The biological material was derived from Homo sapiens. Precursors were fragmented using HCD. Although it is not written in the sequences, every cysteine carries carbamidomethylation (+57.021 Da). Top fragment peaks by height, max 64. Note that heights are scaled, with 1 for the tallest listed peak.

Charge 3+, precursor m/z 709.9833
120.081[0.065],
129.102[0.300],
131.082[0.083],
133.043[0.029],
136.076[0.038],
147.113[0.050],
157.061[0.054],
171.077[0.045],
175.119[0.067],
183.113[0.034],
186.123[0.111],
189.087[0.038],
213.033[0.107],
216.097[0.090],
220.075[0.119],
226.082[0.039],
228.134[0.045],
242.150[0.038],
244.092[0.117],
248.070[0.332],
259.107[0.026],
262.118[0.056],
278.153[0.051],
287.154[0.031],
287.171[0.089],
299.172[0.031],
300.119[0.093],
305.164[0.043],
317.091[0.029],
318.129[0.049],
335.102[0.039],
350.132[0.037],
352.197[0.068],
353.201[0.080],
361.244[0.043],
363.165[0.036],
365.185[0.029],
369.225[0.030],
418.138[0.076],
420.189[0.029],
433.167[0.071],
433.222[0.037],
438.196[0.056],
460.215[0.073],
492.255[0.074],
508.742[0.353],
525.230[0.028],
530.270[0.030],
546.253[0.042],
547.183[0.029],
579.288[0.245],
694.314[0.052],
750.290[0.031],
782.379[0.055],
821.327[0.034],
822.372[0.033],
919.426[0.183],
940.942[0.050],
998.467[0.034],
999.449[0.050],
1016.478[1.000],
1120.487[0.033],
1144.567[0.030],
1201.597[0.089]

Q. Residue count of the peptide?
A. 19 residues in total.

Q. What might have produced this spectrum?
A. SCSTEFNTGKPPQDSPYGR
P(correct): 0.99

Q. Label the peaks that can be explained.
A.
1016.478: y9
508.742: y9^2
248.070: b2
579.288: y5
919.426: y8
220.075: a2
244.092: int(QD)
186.123: int(GK)
300.119: int(DSP)
216.097: int(NT)
1201.597: y11
287.171: int(TGK)
418.138: b4-H2O
492.255: y4
460.215: y8^2
175.119: y1
120.081: Imm-F
438.196: int(PPQD)
262.118: int(FN)
782.379: y14^2
694.314: y6
940.942: y17^2
999.449: y9-NH3
318.129: int(STE)
171.077: int(ST-H2O)
335.102: b3
136.076: Imm-Y
189.087: int(ST)
363.165: int(FNT)
998.467: y9-H2O
822.372: y7
1144.567: y10
133.043: Imm-C(cam)
317.091: b3-H2O
420.189: int(FNTG)
547.183: b5-H2O
525.230: int(PPQDS)

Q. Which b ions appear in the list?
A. b2 and b3.

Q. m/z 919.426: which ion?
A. Peak at m/z 919.426, assigned y8: the last 8 residues (PQDSPYGR), charge 1+.

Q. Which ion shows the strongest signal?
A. mz=1016.478; ion=y9; description=the last 9 residues (PPQDSPYGR), charge 1+